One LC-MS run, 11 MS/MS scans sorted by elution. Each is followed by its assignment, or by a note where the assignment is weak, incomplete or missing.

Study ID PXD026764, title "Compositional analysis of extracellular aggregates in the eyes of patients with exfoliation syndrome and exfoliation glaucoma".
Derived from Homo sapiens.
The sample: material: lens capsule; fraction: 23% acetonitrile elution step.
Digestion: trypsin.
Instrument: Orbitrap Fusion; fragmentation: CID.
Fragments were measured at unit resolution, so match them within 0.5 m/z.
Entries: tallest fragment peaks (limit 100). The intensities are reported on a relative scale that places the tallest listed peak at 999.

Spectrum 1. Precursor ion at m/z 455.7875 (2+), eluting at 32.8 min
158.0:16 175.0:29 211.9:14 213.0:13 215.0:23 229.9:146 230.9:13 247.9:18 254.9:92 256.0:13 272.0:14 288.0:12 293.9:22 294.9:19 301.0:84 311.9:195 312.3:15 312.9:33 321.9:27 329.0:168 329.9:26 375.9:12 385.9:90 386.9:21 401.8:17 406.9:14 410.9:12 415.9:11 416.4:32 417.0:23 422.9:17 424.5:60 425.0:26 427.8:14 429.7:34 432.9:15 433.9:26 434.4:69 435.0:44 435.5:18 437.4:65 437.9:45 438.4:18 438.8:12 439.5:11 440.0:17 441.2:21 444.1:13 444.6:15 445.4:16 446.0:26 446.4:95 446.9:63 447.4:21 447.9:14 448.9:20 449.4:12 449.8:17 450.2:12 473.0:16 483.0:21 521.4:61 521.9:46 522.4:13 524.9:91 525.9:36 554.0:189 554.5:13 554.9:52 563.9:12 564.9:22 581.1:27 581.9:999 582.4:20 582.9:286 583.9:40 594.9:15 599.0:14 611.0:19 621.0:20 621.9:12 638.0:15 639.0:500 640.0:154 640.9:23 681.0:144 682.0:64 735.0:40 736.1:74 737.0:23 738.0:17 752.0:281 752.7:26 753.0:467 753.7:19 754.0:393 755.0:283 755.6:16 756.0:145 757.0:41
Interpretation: (+229.16)-VGPVGPR, probability 0.85; or none of these, probability 0.15
Specificity: one end was not made by the enzyme
Residues the ladder does not order: V4-G5
Peak assignments:
ion	m/z
y2-NH3	254.9
a1	301.0
y3-NH3	311.9
b1 or y3	329.0
b2	385.9
b2 iso1	386.9
precursor-H2O 2+	446.4
b3	483.0
y5	524.9
y5 iso1	525.9
a4	554.0
y6	581.9
b5-H2O	621.0
b5	639.0
b5 iso1	640.0
b6	736.1
b6 iso1	737.0

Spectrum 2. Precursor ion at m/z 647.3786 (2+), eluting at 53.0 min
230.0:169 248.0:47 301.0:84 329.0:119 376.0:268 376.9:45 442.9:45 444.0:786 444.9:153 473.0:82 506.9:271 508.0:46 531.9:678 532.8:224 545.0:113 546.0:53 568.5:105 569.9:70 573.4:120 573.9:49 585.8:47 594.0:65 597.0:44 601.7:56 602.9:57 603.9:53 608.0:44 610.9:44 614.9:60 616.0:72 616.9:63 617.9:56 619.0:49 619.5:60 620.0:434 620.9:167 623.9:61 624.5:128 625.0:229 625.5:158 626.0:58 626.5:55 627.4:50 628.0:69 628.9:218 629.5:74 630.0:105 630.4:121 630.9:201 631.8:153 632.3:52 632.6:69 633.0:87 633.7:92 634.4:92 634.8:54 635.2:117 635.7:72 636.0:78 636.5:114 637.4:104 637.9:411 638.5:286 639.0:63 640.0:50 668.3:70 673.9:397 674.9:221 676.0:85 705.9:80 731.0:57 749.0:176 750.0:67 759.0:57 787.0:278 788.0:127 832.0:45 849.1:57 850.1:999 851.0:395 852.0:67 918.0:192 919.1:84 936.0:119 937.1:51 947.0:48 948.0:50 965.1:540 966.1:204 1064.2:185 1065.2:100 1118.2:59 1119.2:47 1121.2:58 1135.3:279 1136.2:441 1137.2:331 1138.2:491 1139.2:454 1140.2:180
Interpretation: (+229.16)-VN(+0.98)TELMK(+229.16), probability 0.95
Protein: Tripeptidyl-peptidase 1 (TPP1, O14773)
Residues the ladder does not order: none
Peak assignments:
ion	m/z
a1	301.0
b1	329.0
y1	376.0
y1 iso1	376.9
b2	444.0
b2 iso1	444.9
y2	506.9
y2 iso1	508.0
b3	545.0
b3 iso1	546.0
y3-NH3	602.9
y3	620.0
y3 iso1	620.9
precursor-H2O 2+	637.9
b4	673.9
b4 iso1	674.9
y4-H2O	731.0
y4	749.0
y4 iso1	750.0
b5	787.0
b5 iso1	788.0
y5	850.1
y5 iso1	851.0
b6	918.0
b6 iso1	919.1
y6-H2O	947.0
y6	965.1
y6 iso1	966.1

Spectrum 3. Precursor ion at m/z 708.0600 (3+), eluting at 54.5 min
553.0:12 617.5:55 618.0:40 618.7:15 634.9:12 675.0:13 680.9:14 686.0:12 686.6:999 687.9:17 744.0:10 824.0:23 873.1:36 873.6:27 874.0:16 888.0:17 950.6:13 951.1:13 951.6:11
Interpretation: (+229.16)-M(+15.99)PVAEDEIK(+229.16)PYISR, probability 0.70; or (+229.16)-MP(+15.99)VAEDEIK(+229.16)PYISR, probability 0.10; or none of these, probability 0.20
The fragments leave the site open.
Peak assignments for the first candidate:
ion	m/z
y8 2+	618.0
y13 2+	873.6

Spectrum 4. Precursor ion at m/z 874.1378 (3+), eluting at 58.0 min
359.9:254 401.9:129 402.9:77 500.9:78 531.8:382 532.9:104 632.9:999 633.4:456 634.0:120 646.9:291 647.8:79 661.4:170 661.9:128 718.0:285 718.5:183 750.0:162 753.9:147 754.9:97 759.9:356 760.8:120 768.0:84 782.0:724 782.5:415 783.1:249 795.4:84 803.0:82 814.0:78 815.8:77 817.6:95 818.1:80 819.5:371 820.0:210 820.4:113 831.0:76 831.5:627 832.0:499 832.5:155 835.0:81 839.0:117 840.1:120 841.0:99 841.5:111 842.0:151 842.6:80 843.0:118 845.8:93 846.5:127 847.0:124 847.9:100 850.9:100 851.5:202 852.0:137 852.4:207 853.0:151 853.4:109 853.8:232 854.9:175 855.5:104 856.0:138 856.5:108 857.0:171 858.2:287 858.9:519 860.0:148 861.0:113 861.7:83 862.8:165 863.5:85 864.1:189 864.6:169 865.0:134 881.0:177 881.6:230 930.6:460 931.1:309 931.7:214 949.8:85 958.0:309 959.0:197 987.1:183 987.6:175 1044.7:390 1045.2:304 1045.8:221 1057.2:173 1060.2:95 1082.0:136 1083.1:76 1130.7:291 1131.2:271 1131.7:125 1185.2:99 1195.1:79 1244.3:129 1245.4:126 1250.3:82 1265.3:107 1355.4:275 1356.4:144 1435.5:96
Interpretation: (+229.16)-K(+229.16)YPSSEDGIQVVVIDGN(+0.98)QGR, probability 0.75; or (+229.16)-K(+229.16)YPSSEDGIQVVVIDGNQ(+0.98)GR, probability 0.20
The fragments leave the site open.
Protein: Cell migration-inducing and hyaluronan-binding protein (CEMIP, Q8WUJ3)
Peak assignments for the first candidate:
ion	m/z
y3	359.9
y5	531.8
y5 iso1	532.9
b7 2+	632.9
y6	646.9
y6 iso1	647.8
b9 2+	718.0
y7	759.9
y7 iso1	760.8
b10 2+	782.0
b11 2+	831.5
y8-NH3	842.0
y8	858.9
y8 iso1	860.0
b13 2+	930.6
b14 2+	987.1
b15 2+	1044.7
y10	1057.2
b17 2+	1130.7
y11	1185.2
b18 2+	1195.1
b7	1265.3
y13	1355.4
y13 iso1	1356.4
b9	1435.5

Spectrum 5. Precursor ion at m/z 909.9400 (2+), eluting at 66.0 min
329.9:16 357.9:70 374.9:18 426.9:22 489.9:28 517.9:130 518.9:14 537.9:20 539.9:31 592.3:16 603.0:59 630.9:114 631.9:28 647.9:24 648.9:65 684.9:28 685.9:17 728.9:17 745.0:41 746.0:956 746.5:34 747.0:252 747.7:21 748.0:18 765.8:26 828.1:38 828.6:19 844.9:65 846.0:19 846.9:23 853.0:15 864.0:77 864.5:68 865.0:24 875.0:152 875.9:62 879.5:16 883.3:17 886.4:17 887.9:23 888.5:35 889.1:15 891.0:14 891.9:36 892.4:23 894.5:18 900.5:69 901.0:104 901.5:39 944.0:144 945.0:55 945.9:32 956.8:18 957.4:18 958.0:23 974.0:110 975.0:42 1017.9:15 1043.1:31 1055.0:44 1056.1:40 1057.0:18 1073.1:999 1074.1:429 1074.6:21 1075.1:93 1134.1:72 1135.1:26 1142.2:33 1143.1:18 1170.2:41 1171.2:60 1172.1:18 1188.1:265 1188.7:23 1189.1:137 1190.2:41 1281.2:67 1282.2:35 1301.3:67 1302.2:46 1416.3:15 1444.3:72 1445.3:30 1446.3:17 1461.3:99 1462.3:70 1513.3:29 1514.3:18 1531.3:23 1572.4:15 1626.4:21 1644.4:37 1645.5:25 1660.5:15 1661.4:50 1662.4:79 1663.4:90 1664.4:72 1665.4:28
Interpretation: (+229.16)-QC(+57.02)LN(+0.98)EVC(+57.02)FYSLR, probability 0.98
Protein: Microfibrillar-associated protein 2 (MFAP2, P55001)
Residues the ladder does not order: Y9-S10
Peak assignments:
ion	m/z
a2	489.9
b2	517.9
b2 iso1	518.9
y4	537.9
a3	603.0
b3	630.9
b3 iso1	631.9
y5	684.9
b4	746.0
y6-NH3	828.1
y6	844.9
y6 iso1	846.0
b5	875.0
b5 iso1	875.9
y7	944.0
y7 iso1	945.0
b6	974.0
b6 iso1	975.0
y8-H2O	1055.0
y8	1073.1
y8 iso1	1074.1
b7	1134.1
b7 iso1	1135.1
y9-H2O	1170.2
y9-NH3	1171.2
y9-NH3 iso1	1172.1
y9	1188.1
b8	1281.2
b8 iso1	1282.2
y10	1301.3
y10 iso1	1302.2
y11	1461.3
y11 iso1	1462.3
b10-H2O	1513.3
b10	1531.3
b11-H2O	1626.4
b11	1644.4
b11 iso1	1645.5

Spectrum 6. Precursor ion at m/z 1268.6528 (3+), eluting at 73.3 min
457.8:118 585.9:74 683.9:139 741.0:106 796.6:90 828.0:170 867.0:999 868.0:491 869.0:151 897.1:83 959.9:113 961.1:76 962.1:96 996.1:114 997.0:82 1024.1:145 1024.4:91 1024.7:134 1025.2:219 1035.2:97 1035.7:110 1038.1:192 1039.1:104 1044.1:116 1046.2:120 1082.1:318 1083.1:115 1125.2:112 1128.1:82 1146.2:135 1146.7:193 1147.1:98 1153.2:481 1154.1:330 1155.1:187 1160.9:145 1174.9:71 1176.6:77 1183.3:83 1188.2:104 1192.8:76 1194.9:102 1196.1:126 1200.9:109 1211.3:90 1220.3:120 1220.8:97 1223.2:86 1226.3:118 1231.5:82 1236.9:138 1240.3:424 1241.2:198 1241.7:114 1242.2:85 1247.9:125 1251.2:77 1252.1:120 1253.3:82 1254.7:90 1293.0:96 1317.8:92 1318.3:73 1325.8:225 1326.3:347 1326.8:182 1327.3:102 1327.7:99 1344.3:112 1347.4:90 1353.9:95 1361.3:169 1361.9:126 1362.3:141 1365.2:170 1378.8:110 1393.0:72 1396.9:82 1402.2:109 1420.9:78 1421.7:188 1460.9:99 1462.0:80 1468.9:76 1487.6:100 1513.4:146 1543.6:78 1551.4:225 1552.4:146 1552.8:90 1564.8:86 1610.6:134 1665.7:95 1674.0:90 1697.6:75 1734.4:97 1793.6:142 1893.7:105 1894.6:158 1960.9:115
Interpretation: (+229.16)-TAGPQGSPLSDPDVQITGNNIM(+15.99)LVASQPALQGPER, probability 0.85; or none of these, probability 0.15
Protein: Basement membrane-specific heparan sulfate proteoglycan core protein (HSPG2, P98160)
Specificity: one end was not made by the enzyme
Residues the ladder does not order: T1-Q5, P8-L9, P12-D13, Q15-T17, G18-I21, M22-V24, S26-Q27, P28-A29, G32-R35
Peak assignments:
ion	m/z
y4	457.8
y5	585.9
b5	683.9
b6	741.0
b7	828.0
y8	867.0
y8 iso1	868.0
b9	1038.1
b9 iso1	1039.1
y10	1082.1
y10 iso1	1083.1
b10	1125.2
b21 2+	1146.2
y11	1153.2
y11 iso1	1154.1
y22 2+	1176.6
b11-NH3	1223.2
b11	1240.3
b11 iso1	1241.2
b24 2+	1326.3
y13-H2O	1347.4
b25 2+	1361.3
b27 2+	1468.9
b14	1551.4
b14 iso1	1552.4
b29 2+	1552.8
b17	1893.7

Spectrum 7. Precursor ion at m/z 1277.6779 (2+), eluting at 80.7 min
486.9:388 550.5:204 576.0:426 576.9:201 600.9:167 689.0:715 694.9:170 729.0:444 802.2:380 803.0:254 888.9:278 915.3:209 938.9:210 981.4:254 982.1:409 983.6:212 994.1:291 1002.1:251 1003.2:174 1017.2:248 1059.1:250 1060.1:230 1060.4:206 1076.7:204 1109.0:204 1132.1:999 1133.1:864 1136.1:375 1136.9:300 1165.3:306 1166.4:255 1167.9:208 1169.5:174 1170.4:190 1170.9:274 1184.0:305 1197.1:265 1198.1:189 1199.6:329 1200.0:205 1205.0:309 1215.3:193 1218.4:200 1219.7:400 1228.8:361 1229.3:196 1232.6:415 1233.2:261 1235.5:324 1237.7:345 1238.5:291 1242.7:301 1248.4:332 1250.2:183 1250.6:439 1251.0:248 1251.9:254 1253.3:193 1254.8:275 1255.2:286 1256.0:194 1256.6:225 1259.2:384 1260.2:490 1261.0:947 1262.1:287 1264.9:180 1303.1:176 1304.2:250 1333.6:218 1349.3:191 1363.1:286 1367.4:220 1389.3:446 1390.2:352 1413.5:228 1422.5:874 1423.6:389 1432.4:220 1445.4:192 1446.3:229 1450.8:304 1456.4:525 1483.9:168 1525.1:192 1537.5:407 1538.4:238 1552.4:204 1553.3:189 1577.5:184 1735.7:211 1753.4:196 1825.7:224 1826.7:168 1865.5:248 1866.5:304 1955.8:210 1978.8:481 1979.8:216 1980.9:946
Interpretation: (+229.16)-QEIEC(+57.02)QN(+0.98)QEYSLLLSIK(+229.16), probability 0.85; or (+229.16)-QEIEC(+57.02)QNQ(+0.98)EYSLLLSIK(+229.16), probability 0.10
The fragments leave the site open.
Protein: Keratin, type I cytoskeletal 9 (KRT9, P35527)
Residues the ladder does not order: Q1-E2, I3-E4, C5-Q6, S15-K17
Peak assignments for the first candidate:
ion	m/z
b2	486.9
y3	576.0
y3 iso1	576.9
y4	689.0
b4	729.0
y5	802.2
y6	915.3
b6	1017.2
b7	1132.1
b7 iso1	1133.1
y8	1165.3
y8 iso1	1166.4
b8	1260.2
b9	1389.3
b9 iso1	1390.2
y10	1422.5
y10 iso1	1423.6
y11	1537.5
y11 iso1	1538.4
b10	1552.4
b10 iso1	1553.3
y13	1825.7
y13 iso1	1826.7
b13	1865.5
b13 iso1	1866.5
b14	1978.8
b14 iso1	1979.8

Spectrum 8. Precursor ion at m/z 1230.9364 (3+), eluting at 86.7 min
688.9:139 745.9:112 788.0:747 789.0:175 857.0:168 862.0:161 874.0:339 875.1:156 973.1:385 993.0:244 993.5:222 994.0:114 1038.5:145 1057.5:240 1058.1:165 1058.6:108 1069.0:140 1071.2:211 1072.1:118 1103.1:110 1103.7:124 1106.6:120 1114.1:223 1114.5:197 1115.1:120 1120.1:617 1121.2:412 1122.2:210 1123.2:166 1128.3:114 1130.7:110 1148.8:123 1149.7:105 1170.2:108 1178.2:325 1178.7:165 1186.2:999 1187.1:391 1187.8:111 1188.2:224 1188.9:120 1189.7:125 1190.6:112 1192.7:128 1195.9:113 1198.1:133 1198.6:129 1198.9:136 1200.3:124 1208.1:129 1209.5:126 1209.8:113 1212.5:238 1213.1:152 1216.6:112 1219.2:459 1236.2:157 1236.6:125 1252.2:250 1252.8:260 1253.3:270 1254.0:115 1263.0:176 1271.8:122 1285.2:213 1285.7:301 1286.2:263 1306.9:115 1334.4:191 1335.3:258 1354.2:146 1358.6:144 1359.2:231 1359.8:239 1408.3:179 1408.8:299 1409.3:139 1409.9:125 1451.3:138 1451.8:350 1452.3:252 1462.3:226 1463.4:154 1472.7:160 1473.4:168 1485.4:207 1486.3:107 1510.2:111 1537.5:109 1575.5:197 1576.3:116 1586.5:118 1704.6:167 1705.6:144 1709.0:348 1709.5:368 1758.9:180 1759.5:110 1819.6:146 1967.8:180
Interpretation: (+229.16)-LVC(+57.02)SVPGEDGIETHFDELQDVFVQQTQDVR via the M+1 peak, probability 0.80; or none of these, probability 0.20
Peak assignments:
ion	m/z
b4	688.9
y6	745.9
b5	788.0
b5 iso1	789.0
b14 2+	862.0
y7	874.0
y7 iso1	875.1
y8	973.1
b17 2+	1057.5
b8	1071.2
b8 iso1	1072.1
y18 2+ or y9-NH3	1103.1
b18 2+	1114.1
y9	1120.1
y9 iso1	1121.2
b19 2+	1178.2
b9	1186.2
b9 iso1	1187.1
y10	1219.2
y21 2+	1252.2
b21 2+	1285.7
y11	1334.4
b23 2+	1408.3
y25 2+	1451.8
y12	1462.3
y12 iso1	1463.4
b24 2+	1472.7
b12	1485.4
b12 iso1	1486.3
y13	1575.5
y13 iso1	1576.3
b13	1586.5
y14	1704.6
y14 iso1	1705.6
b28 2+	1709.0
y15	1819.6

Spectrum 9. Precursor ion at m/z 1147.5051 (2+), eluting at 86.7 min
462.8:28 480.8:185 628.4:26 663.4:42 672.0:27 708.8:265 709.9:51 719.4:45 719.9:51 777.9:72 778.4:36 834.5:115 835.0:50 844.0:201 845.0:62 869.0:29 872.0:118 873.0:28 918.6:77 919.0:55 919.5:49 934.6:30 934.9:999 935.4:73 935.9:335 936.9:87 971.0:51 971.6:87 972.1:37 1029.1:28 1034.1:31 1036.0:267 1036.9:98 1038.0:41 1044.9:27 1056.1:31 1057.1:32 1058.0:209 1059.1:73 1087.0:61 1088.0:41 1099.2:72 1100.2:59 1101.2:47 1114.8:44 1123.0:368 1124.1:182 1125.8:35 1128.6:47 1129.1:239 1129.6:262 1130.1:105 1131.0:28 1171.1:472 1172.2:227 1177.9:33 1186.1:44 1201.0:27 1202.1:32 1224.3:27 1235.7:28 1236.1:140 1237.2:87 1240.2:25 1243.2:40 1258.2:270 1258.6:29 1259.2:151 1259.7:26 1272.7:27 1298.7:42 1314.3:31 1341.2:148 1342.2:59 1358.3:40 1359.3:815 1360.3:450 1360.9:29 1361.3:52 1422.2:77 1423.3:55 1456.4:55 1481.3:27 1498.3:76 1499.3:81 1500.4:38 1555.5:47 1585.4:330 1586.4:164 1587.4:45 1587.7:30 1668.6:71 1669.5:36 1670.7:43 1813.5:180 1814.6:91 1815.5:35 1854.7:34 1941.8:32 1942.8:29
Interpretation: (+229.16)-NDYSYWLSTPEPMPM(+15.99)SM, probability 0.60; or (+229.16)-NDYSYWLSTPEPMP(+15.99)MSM, probability 0.25; or (+229.16)-NDYSYWLSTPEPMPMSM(+15.99), probability 0.10
The fragments leave the site open.
Peak assignments for the first candidate:
ion	m/z
y4-H2O	462.8
y4	480.8
y6 or b4	708.8
a5	844.0
b5	872.0
b5 iso1	873.0
y8	934.9
y9	1036.0
y9 iso1	1036.9
b6	1058.0
b6 iso1	1059.1
y10	1123.0
y10 iso1	1124.1
b7	1171.1
b7 iso1	1172.2
y11	1236.1
y11 iso1	1237.2
b8-H2O	1240.2
b8	1258.2
b9-H2O	1341.2
b9	1359.3
b9 iso1	1360.3
y12	1422.2
y12 iso1	1423.3
b10	1456.4
y13 or b11	1585.4
b13	1813.5
b13 iso1	1814.6

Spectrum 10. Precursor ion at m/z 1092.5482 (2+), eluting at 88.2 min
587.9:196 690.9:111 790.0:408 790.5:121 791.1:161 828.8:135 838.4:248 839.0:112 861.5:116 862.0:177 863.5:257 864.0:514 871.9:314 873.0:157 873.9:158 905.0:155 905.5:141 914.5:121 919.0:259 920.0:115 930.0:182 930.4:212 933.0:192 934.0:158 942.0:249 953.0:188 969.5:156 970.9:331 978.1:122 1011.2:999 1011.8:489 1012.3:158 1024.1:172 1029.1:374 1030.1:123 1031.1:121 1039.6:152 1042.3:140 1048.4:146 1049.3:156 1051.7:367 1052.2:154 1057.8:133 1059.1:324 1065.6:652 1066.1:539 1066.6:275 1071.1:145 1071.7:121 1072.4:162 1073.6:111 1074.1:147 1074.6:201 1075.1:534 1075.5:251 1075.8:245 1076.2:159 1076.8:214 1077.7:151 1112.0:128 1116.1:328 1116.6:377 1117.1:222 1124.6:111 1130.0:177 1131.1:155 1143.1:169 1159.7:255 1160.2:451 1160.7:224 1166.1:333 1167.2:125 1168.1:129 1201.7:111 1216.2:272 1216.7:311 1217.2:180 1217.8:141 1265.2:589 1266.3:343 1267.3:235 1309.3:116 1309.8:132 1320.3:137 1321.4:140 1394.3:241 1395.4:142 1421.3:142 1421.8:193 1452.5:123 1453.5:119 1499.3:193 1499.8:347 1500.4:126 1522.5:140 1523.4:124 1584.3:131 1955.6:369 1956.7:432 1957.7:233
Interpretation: no reliable match

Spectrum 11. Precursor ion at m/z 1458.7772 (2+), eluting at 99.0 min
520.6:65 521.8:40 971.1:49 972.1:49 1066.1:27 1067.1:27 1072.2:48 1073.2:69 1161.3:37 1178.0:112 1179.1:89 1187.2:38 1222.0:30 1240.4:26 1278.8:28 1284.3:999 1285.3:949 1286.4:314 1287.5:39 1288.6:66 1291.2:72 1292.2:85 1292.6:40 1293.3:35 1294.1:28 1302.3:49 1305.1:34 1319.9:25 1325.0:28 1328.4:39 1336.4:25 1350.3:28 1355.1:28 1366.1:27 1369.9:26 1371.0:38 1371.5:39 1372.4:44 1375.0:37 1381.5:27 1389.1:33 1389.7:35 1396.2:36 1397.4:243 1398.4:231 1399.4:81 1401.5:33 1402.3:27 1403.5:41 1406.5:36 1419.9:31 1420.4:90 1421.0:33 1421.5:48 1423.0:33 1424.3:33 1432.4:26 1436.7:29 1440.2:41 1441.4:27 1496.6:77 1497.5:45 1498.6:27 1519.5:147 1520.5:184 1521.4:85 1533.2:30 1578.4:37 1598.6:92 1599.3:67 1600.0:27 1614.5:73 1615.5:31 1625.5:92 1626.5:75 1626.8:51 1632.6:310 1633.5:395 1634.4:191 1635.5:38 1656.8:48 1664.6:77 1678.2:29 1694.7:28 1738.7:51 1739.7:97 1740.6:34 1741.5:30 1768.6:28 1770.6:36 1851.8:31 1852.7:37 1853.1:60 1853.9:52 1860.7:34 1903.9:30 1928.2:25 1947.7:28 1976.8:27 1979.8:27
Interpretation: DFPDVISGAYIIEVIPDTPAEAGGLK(+229.16), probability 0.60; or none of these, probability 0.40
Peak assignments:
ion	m/z
y8	971.1
y9	1072.2
y10	1187.2
y11	1284.3
y11 iso1	1285.3
y12	1397.4
y12 iso1	1398.4
b13	1420.4
y13	1496.6
y13 iso1	1497.5
b14	1519.5
b15-H2O	1614.5
b15-H2O iso1	1615.5
y14	1625.5
y14 iso1	1626.5
b15	1632.6
y15	1738.7
y16	1851.8
y16 iso1	1852.7